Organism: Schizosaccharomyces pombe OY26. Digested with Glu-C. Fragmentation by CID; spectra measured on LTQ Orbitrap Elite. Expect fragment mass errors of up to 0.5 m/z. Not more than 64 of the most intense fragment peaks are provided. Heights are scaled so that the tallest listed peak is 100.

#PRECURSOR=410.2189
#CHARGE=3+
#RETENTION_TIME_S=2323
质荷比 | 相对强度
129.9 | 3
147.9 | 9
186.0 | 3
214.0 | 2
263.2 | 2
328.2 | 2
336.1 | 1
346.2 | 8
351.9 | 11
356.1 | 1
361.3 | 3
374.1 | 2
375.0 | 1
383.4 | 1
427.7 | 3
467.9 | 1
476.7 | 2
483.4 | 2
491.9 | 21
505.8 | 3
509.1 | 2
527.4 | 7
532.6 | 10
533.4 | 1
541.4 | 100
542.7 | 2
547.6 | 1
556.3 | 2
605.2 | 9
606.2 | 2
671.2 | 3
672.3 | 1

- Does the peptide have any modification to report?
  No, there is none to report.

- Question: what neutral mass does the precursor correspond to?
  1227.635 Da; that is (m/z − 1.00728) times 3.

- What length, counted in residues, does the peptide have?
  The peptide has 10 residues.

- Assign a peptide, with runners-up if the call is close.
  FKLRHGDQVE
Certainty: 0.95

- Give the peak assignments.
  147.9 = y1; 427.7 = b7++; 491.9 = b8++; 527.4 = b4-H2O; 541.4 = y9++ or b9++

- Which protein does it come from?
  Fatty acid synthase subunit alpha (fas2, Q10289), residues 1101 to 1110.

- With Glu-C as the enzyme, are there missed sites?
  None present.